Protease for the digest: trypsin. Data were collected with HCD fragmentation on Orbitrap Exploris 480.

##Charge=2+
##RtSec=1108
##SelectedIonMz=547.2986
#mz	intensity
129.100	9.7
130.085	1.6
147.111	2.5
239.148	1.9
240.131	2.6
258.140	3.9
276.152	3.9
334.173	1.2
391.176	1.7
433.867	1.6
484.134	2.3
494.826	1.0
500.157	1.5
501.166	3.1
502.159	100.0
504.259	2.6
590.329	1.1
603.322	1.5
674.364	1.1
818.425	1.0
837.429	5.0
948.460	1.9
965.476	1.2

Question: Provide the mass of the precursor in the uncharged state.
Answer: Using (m/z − 1.00728) × 2, the mass is 1092.583 Da.

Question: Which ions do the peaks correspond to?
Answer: 147.111 (y1 +K) | 276.152 (y2 +E) | 391.176 (y3 +D) | 504.259 (y4 +L) | 603.322 (y5 +V) | 674.364 (y6 +A) | 837.429 (y7 +Y) | 965.476 (y8 +Q) | 590.329 (b5) | 818.425 (b7 +LD) | 129.100 (y1-H2O) | 130.085 (y1-NH3) | 258.140 (y2-H2O) | 948.460 (y8-NH3) | 239.148 (b2-H2O) | 240.131 (b2-NH3) | 334.173 (internal YAV)

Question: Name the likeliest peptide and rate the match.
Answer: KQYAVLDEK
How sure: 99%

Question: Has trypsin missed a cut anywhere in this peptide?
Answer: After K1; 1 in total.

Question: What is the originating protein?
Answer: Reticulon-like protein B1 (RTNLB1, Q9SUR3), residues 251 to 259; it is shared, with other genes numbering 3.